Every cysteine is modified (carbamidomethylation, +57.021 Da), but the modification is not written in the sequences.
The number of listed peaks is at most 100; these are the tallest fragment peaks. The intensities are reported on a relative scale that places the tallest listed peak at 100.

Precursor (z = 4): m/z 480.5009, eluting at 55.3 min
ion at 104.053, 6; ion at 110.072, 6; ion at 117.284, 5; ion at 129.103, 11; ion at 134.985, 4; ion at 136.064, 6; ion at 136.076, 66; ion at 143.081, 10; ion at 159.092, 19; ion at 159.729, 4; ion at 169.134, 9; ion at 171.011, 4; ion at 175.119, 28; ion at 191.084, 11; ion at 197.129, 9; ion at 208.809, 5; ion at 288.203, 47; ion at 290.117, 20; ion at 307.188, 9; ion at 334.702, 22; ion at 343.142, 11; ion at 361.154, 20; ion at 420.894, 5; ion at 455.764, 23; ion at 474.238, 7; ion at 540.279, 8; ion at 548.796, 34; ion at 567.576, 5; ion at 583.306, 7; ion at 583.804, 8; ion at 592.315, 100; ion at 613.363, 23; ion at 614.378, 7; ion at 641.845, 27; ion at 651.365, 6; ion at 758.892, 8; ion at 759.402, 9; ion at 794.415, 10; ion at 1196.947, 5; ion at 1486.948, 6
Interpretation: ISMAAYVSGELEHVTRR
Reliability: 99%
Modifications: none | Formula: C82H135N25O26S | Monoisotopic mass: 1917.9731 Da | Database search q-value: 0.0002 | Stretches of unproven order: I1-M3, G9-E10, L11-E12, H13-R16
Interpreted peaks: 175.119 (y1) | 334.702 (y5++) | 455.764 (y7++) | 548.796 (y9++) | 592.315 (y10++) | 641.845 (y11++) | 758.892 (y13++) | 794.415 (y14++) | 474.238 (b5) | 651.365 (y5-NH3) | 540.279 (y9-NH3++) | 583.306 (y10-H2O++) | 583.804 (y10-NH3++) | 143.081 (AA internal) | 290.117 (SMA internal) | 361.154 (SMAA internal) | 104.053 (imm M) | 110.072 (imm H) | 136.076 (imm Y)

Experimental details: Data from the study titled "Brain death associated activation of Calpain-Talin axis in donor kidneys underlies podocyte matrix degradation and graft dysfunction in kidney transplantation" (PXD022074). The material is from Homo sapiens. Digestion enzyme: trypsin. The instrument in this experiment was Q Exactive HF.